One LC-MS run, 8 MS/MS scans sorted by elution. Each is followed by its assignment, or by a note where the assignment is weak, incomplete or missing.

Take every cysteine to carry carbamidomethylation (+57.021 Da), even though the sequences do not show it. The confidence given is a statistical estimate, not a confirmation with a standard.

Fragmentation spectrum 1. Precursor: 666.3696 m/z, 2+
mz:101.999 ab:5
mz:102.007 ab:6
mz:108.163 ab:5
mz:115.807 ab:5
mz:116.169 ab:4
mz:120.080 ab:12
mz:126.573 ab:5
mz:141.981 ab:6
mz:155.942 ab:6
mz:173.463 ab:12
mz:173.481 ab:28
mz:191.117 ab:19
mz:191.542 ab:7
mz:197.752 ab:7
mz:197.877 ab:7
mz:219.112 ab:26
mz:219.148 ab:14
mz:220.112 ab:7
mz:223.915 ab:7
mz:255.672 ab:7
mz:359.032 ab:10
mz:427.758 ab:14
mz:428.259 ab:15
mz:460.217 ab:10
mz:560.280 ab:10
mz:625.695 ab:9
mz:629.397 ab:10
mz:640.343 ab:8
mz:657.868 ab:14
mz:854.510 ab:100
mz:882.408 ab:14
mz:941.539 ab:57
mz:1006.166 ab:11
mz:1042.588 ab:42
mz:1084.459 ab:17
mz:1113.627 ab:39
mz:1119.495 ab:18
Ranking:
  AFATSPQVLIER - 90%
Elemental formula: C60H98N16O18
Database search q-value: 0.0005
Organism: Schizosaccharomyces japonicus
Measured neutral mass: 1330.725 Da
Stretches of unproven order: A1-F2, P6-Q7, V8-R12
Marked peaks:
mz:101.999 ab:5 (?)
mz:102.007 ab:6 (?)
mz:108.163 ab:5 (?)
mz:115.807 ab:5 (?)
mz:116.169 ab:4 (?)
mz:120.080 ab:12 (imm(F))
mz:126.573 ab:5 (?)
mz:141.981 ab:6 (?)
mz:155.942 ab:6 (?)
mz:173.463 ab:12 (?)
mz:173.481 ab:28 (?)
mz:191.117 ab:19 (a2)
mz:191.542 ab:7 (?)
mz:197.752 ab:7 (?)
mz:197.877 ab:7 (?)
mz:219.112 ab:26 (b2)
mz:219.148 ab:14 (?)
mz:220.112 ab:7 (?)
mz:223.915 ab:7 (?)
mz:255.672 ab:7 (?)
mz:359.032 ab:10 (?)
mz:427.758 ab:14 (y7(2+))
mz:428.259 ab:15 (y7(2+)+i)
mz:460.217 ab:10 (b5-H2O)
mz:560.280 ab:10 (?)
mz:625.695 ab:9 (?)
mz:629.397 ab:10 (y5)
mz:640.343 ab:8 (?)
mz:657.868 ab:14 (?)
mz:854.510 ab:100 (y7)
mz:882.408 ab:14 (?)
mz:941.539 ab:57 (y8)
mz:1006.166 ab:11 (?)
mz:1042.588 ab:42 (y9)
mz:1084.459 ab:17 (?)
mz:1113.627 ab:39 (y10)
mz:1119.495 ab:18 (?)

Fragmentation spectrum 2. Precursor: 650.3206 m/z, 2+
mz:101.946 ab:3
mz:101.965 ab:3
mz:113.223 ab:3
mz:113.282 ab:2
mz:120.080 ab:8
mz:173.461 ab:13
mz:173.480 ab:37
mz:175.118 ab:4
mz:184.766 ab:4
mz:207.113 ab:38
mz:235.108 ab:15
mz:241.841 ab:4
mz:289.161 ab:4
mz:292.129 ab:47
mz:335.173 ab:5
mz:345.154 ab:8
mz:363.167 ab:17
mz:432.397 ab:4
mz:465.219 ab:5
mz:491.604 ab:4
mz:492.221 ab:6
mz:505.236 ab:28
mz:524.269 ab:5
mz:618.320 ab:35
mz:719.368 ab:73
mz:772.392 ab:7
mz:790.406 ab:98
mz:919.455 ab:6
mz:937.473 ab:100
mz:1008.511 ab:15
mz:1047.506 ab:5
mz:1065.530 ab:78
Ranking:
  SFGAFATLSNER - 99%
Elemental formula: C57H86N16O19
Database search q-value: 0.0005
Organism: Schizosaccharomyces japonicus
Measured neutral mass: 1298.627 Da
Stretches of unproven order: S1-F2, S9-E11
Marked peaks:
mz:101.946 ab:3 (?)
mz:101.965 ab:3 (?)
mz:113.223 ab:3 (?)
mz:113.282 ab:2 (?)
mz:120.080 ab:8 (imm(F))
mz:173.461 ab:13 (?)
mz:173.480 ab:37 (?)
mz:175.118 ab:4 (y1)
mz:184.766 ab:4 (?)
mz:207.113 ab:38 (a2)
mz:235.108 ab:15 (b2)
mz:241.841 ab:4 (?)
mz:289.161 ab:4 (?)
mz:292.129 ab:47 (b3)
mz:335.173 ab:5 (a4)
mz:345.154 ab:8 (b4-H2O)
mz:363.167 ab:17 (b4)
mz:432.397 ab:4 (?)
mz:465.219 ab:5 (?)
mz:491.604 ab:4 (?)
mz:492.221 ab:6 (b5-H2O)
mz:505.236 ab:28 (y4)
mz:524.269 ab:5 (y10-H2O(2+))
mz:618.320 ab:35 (y5)
mz:719.368 ab:73 (y6)
mz:772.392 ab:7 (y7-H2O)
mz:790.406 ab:98 (y7)
mz:919.455 ab:6 (y8-H2O)
mz:937.473 ab:100 (y8)
mz:1008.511 ab:15 (y9)
mz:1047.506 ab:5 (?)
mz:1065.530 ab:78 (y10)

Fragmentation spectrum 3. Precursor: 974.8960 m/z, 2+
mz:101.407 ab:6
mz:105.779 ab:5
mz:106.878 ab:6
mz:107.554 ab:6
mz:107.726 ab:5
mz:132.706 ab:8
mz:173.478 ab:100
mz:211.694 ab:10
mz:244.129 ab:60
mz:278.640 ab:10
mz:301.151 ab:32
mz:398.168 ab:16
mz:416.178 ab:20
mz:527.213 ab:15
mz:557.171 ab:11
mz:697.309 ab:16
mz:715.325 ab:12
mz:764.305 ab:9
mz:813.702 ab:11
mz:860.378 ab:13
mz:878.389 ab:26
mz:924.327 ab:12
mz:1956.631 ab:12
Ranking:
  VFCNENCFYGLEDGPQ - 90%
Elemental formula: C84H117N21O29S2
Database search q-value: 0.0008
Organism: Schizosaccharomyces japonicus
Measured neutral mass: 1947.777 Da
Stretches of unproven order: V1-N6, G10-E12, P15-Q16
Marked peaks:
mz:101.407 ab:6 (?)
mz:105.779 ab:5 (?)
mz:106.878 ab:6 (?)
mz:107.554 ab:6 (?)
mz:107.726 ab:5 (?)
mz:132.706 ab:8 (?)
mz:173.478 ab:100 (?)
mz:211.694 ab:10 (?)
mz:244.129 ab:60 (y2)
mz:278.640 ab:10 (?)
mz:301.151 ab:32 (y3)
mz:398.168 ab:16 (y4-H2O)
mz:416.178 ab:20 (y4)
mz:527.213 ab:15 (y5-H2O)
mz:557.171 ab:11 (?)
mz:697.309 ab:16 (y7-H2O)
mz:715.325 ab:12 (y7)
mz:764.305 ab:9 (b6)
mz:813.702 ab:11 (?)
mz:860.378 ab:13 (y8-H2O)
mz:878.389 ab:26 (y8)
mz:924.327 ab:12 (b7)
mz:1956.631 ab:12 (?)

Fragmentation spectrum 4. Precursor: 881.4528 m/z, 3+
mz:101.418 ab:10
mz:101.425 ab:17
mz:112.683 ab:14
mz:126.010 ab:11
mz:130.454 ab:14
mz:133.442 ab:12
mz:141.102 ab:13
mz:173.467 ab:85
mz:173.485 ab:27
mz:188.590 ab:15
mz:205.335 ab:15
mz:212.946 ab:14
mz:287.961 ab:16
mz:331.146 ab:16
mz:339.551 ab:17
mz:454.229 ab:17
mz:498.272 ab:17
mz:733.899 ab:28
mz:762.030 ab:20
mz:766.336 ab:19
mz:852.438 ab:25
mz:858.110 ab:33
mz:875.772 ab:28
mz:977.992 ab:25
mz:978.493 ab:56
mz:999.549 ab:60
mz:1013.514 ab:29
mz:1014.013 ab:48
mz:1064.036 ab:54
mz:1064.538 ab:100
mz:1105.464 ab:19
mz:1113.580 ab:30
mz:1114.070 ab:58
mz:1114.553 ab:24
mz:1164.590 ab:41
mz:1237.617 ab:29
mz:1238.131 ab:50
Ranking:
  APFTVTATYSHPEQLPGNITAELGK - 90%
Elemental formula: C119H184N30O38
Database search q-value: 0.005
Organism: Schizosaccharomyces japonicus
Measured neutral mass: 2641.337 Da
Stretches of unproven order: A1-P2, F3-T4, T8-H11, P12-L15, P16-K25
Marked peaks:
mz:101.418 ab:10 (?)
mz:101.425 ab:17 (?)
mz:112.683 ab:14 (?)
mz:126.010 ab:11 (?)
mz:130.454 ab:14 (?)
mz:133.442 ab:12 (?)
mz:141.102 ab:13 (a2)
mz:173.467 ab:85 (?)
mz:173.485 ab:27 (?)
mz:188.590 ab:15 (?)
mz:205.335 ab:15 (?)
mz:212.946 ab:14 (?)
mz:287.961 ab:16 (?)
mz:331.146 ab:16 (?)
mz:339.551 ab:17 (?)
mz:454.229 ab:17 (?)
mz:498.272 ab:17 (b5-H2O)
mz:733.899 ab:28 (y14(2+))
mz:762.030 ab:20 (?)
mz:766.336 ab:19 (?)
mz:852.438 ab:25 (?)
mz:858.110 ab:33 (?)
mz:875.772 ab:28 (parent-NH3(3+))
mz:977.992 ab:25 (y18(2+))
mz:978.493 ab:56 (y18(2+)+i)
mz:999.549 ab:60 (y10)
mz:1013.514 ab:29 (y19(2+))
mz:1014.013 ab:48 (y19(2+)+i)
mz:1064.036 ab:54 (y20(2+))
mz:1064.538 ab:100 (y20(2+)+i)
mz:1105.464 ab:19 (?)
mz:1113.580 ab:30 (y21(2+))
mz:1114.070 ab:58 (?)
mz:1114.553 ab:24 (?)
mz:1164.590 ab:41 (?)
mz:1237.617 ab:29 (y23(2+))
mz:1238.131 ab:50 (?)

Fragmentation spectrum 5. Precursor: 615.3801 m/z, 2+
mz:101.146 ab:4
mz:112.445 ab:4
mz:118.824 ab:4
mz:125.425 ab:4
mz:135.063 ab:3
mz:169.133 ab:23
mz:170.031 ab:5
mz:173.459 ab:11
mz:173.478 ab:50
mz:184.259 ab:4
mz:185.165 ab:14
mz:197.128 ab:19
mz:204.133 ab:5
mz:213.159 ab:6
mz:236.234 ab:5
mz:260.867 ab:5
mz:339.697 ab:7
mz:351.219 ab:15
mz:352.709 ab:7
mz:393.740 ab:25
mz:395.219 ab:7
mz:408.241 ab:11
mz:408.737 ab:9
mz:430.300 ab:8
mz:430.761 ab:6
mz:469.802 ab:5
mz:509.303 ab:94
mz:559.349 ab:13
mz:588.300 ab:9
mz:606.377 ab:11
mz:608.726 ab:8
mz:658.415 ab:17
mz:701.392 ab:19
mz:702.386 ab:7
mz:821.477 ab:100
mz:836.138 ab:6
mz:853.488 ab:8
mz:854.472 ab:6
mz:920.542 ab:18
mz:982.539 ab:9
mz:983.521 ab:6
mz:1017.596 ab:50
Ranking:
  LVPVYVELIGK - 99%
Elemental formula: C60H100N12O15
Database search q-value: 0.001
Organism: Schizosaccharomyces japonicus
Measured neutral mass: 1228.746 Da
Stretches of unproven order: L1-V2, G10-K11
Marked peaks:
mz:101.146 ab:4 (?)
mz:112.445 ab:4 (?)
mz:118.824 ab:4 (?)
mz:125.425 ab:4 (?)
mz:135.063 ab:3 (?)
mz:169.133 ab:23 (int(VP-CO))
mz:170.031 ab:5 (?)
mz:173.459 ab:11 (?)
mz:173.478 ab:50 (?)
mz:184.259 ab:4 (?)
mz:185.165 ab:14 (a2)
mz:197.128 ab:19 (int(VP))
mz:204.133 ab:5 (y2)
mz:213.159 ab:6 (b2)
mz:236.234 ab:5 (?)
mz:260.867 ab:5 (?)
mz:339.697 ab:7 (?)
mz:351.219 ab:15 (?)
mz:352.709 ab:7 (?)
mz:393.740 ab:25 (?)
mz:395.219 ab:7 (?)
mz:408.241 ab:11 (?)
mz:408.737 ab:9 (?)
mz:430.300 ab:8 (y4)
mz:430.761 ab:6 (?)
mz:469.802 ab:5 (?)
mz:509.303 ab:94 (y9(2+))
mz:559.349 ab:13 (y5)
mz:588.300 ab:9 (int(PVYVE))
mz:606.377 ab:11 (parent-H2O(2+))
mz:608.726 ab:8 (?)
mz:658.415 ab:17 (y6)
mz:701.392 ab:19 (?)
mz:702.386 ab:7 (?)
mz:821.477 ab:100 (y7)
mz:836.138 ab:6 (?)
mz:853.488 ab:8 (?)
mz:854.472 ab:6 (?)
mz:920.542 ab:18 (y8)
mz:982.539 ab:9 (?)
mz:983.521 ab:6 (?)
mz:1017.596 ab:50 (y9)

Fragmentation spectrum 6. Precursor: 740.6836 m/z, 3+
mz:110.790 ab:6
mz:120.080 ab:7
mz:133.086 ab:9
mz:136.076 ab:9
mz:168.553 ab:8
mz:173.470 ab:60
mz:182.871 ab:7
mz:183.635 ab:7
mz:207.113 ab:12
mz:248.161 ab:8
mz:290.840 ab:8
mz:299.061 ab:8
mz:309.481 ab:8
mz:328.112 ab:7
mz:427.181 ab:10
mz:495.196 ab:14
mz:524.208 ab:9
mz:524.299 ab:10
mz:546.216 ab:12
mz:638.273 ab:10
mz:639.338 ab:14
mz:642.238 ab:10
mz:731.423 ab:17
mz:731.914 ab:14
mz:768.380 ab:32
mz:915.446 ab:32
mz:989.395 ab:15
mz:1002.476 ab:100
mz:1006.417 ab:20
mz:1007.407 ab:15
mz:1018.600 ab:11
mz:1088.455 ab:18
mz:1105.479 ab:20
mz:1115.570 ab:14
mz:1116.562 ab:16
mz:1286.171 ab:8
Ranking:
  YNSLNSPDDVISFEDYITK - 90%
Elemental formula: C99H146N22O36
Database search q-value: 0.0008
Organism: Schizosaccharomyces japonicus
Measured neutral mass: 2219.029 Da
Stretches of unproven order: Y1-D9, Y16-I17, T18-K19
Marked peaks:
mz:110.790 ab:6 (?)
mz:120.080 ab:7 (imm(F))
mz:133.086 ab:9 (?)
mz:136.076 ab:9 (imm(Y))
mz:168.553 ab:8 (?)
mz:173.470 ab:60 (?)
mz:182.871 ab:7 (?)
mz:183.635 ab:7 (?)
mz:207.113 ab:12 (?)
mz:248.161 ab:8 (y2)
mz:290.840 ab:8 (?)
mz:299.061 ab:8 (?)
mz:309.481 ab:8 (?)
mz:328.112 ab:7 (int(PDD))
mz:427.181 ab:10 (int(PDDV))
mz:495.196 ab:14 (?)
mz:524.208 ab:9 (?)
mz:524.299 ab:10 (y4)
mz:546.216 ab:12 (?)
mz:638.273 ab:10 (?)
mz:639.338 ab:14 (y5)
mz:642.238 ab:10 (?)
mz:731.423 ab:17 (?)
mz:731.914 ab:14 (?)
mz:768.380 ab:32 (y6)
mz:915.446 ab:32 (y7)
mz:989.395 ab:15 (b9-NH3)
mz:1002.476 ab:100 (y8)
mz:1006.417 ab:20 (b9)
mz:1007.407 ab:15 (?)
mz:1018.600 ab:11 (?)
mz:1088.455 ab:18 (b10-NH3)
mz:1105.479 ab:20 (b10)
mz:1115.570 ab:14 (y9)
mz:1116.562 ab:16 (?)
mz:1286.171 ab:8 (?)

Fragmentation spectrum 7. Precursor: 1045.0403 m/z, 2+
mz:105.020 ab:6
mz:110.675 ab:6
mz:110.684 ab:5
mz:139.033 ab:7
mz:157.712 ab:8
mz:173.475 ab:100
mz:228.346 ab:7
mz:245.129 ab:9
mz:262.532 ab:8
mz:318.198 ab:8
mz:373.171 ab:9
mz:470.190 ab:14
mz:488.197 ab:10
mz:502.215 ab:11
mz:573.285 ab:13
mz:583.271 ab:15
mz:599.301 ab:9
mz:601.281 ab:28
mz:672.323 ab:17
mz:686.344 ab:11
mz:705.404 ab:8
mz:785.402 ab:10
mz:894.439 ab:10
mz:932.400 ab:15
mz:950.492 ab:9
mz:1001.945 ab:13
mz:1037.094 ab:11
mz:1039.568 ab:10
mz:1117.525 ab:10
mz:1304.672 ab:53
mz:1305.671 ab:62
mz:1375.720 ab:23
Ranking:
  EVSDGIIAPGYDEDALAILK - 60%
Measured neutral mass: 2088.066 Da
Marked peaks:
mz:105.020 ab:6 (?)
mz:110.675 ab:6 (?)
mz:110.684 ab:5 (?)
mz:139.033 ab:7 (?)
mz:157.712 ab:8 (?)
mz:173.475 ab:100 (?)
mz:228.346 ab:7 (?)
mz:245.129 ab:9 (?)
mz:262.532 ab:8 (?)
mz:318.198 ab:8 (?)
mz:373.171 ab:9 (int(SDGI))
mz:470.190 ab:14 (b5-H2O)
mz:488.197 ab:10 (b5)
mz:502.215 ab:11 (?)
mz:573.285 ab:13 (a6)
mz:583.271 ab:15 (b6-H2O)
mz:599.301 ab:9 (?)
mz:601.281 ab:28 (b6)
mz:672.323 ab:17 (?)
mz:686.344 ab:11 (?)
mz:705.404 ab:8 (?)
mz:785.402 ab:10 (b8)
mz:894.439 ab:10 (?)
mz:932.400 ab:15 (?)
mz:950.492 ab:9 (?)
mz:1001.945 ab:13 (?)
mz:1037.094 ab:11 (?)
mz:1039.568 ab:10 (?)
mz:1117.525 ab:10 (?)
mz:1304.672 ab:53 (y12)
mz:1305.671 ab:62 (y12+i)
mz:1375.720 ab:23 (y13)

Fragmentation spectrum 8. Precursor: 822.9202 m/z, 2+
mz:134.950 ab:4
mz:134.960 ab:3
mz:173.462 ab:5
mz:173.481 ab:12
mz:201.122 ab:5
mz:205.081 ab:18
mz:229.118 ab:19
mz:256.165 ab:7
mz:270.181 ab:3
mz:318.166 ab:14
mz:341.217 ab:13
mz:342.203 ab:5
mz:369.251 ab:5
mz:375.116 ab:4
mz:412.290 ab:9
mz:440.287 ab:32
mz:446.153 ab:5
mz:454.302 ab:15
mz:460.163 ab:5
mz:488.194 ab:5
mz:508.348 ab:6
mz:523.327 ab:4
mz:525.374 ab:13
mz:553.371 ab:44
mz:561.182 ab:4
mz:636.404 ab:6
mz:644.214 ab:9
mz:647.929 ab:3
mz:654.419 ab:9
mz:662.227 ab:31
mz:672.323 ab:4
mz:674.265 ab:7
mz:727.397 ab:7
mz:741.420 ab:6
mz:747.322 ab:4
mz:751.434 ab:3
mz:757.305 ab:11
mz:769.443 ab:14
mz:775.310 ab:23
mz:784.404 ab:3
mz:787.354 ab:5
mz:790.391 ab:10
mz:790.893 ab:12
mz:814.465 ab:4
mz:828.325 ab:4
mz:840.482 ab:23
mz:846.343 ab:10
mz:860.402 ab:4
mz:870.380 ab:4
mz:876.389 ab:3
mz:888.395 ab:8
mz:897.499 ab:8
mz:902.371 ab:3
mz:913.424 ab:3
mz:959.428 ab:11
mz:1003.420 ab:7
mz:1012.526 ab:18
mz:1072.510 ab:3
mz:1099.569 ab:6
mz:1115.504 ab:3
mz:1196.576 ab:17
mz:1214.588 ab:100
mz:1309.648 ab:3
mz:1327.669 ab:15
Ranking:
  VGVLAITDAGDSDILDA - 99%
Elemental formula: C70H117N17O28
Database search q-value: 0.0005
Organism: Schizosaccharomyces japonicus
Measured neutral mass: 1643.826 Da
Stretches of unproven order: V1-V3, D16-A17
Marked peaks:
mz:134.950 ab:4 (?)
mz:134.960 ab:3 (?)
mz:173.462 ab:5 (?)
mz:173.481 ab:12 (?)
mz:201.122 ab:5 (int(DI-CO))
mz:205.081 ab:18 (y2)
mz:229.118 ab:19 (int(DI))
mz:256.165 ab:7 (b3)
mz:270.181 ab:3 (int(GVL))
mz:318.166 ab:14 (y3)
mz:341.217 ab:13 (int(GVLA))
mz:342.203 ab:5 (int(DIL))
mz:369.251 ab:5 (b4)
mz:375.116 ab:4 (int(GDSD))
mz:412.290 ab:9 (a5)
mz:440.287 ab:32 (b5)
mz:446.153 ab:5 (?)
mz:454.302 ab:15 (?)
mz:460.163 ab:5 (?)
mz:488.194 ab:5 (?)
mz:508.348 ab:6 (?)
mz:523.327 ab:4 (?)
mz:525.374 ab:13 (a6)
mz:553.371 ab:44 (b6)
mz:561.182 ab:4 (?)
mz:636.404 ab:6 (b7-H2O)
mz:644.214 ab:9 (?)
mz:647.929 ab:3 (?)
mz:654.419 ab:9 (b7)
mz:662.227 ab:31 (?)
mz:672.323 ab:4 (?)
mz:674.265 ab:7 (?)
mz:727.397 ab:7 (?)
mz:741.420 ab:6 (?)
mz:747.322 ab:4 (?)
mz:751.434 ab:3 (b8-H2O)
mz:757.305 ab:11 (?)
mz:769.443 ab:14 (b8)
mz:775.310 ab:23 (?)
mz:784.404 ab:3 (?)
mz:787.354 ab:5 (y8-H2O)
mz:790.391 ab:10 (?)
mz:790.893 ab:12 (?)
mz:814.465 ab:4 (?)
mz:828.325 ab:4 (?)
mz:840.482 ab:23 (b9)
mz:846.343 ab:10 (?)
mz:860.402 ab:4 (?)
mz:870.380 ab:4 (?)
mz:876.389 ab:3 (y9)
mz:888.395 ab:8 (?)
mz:897.499 ab:8 (b10)
mz:902.371 ab:3 (?)
mz:913.424 ab:3 (?)
mz:959.428 ab:11 (?)
mz:1003.420 ab:7 (?)
mz:1012.526 ab:18 (b11)
mz:1072.510 ab:3 (?)
mz:1099.569 ab:6 (b12)
mz:1115.504 ab:3 (?)
mz:1196.576 ab:17 (b13-H2O)
mz:1214.588 ab:100 (b13)
mz:1309.648 ab:3 (b14-H2O)
mz:1327.669 ab:15 (b14)

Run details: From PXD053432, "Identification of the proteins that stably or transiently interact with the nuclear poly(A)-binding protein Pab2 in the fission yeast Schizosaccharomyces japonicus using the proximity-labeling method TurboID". Sample species: Schizosaccharomyces japonicus. Experimental condition: material: vegetative cells; genotype: parental strain (untagged); treatment: no bait (parental control); extract: streptavidin enrichment of biotinylated proteins. The digesting enzyme was trypsin. Which instrument and fragmentation? Orbitrap Fusion and HCD.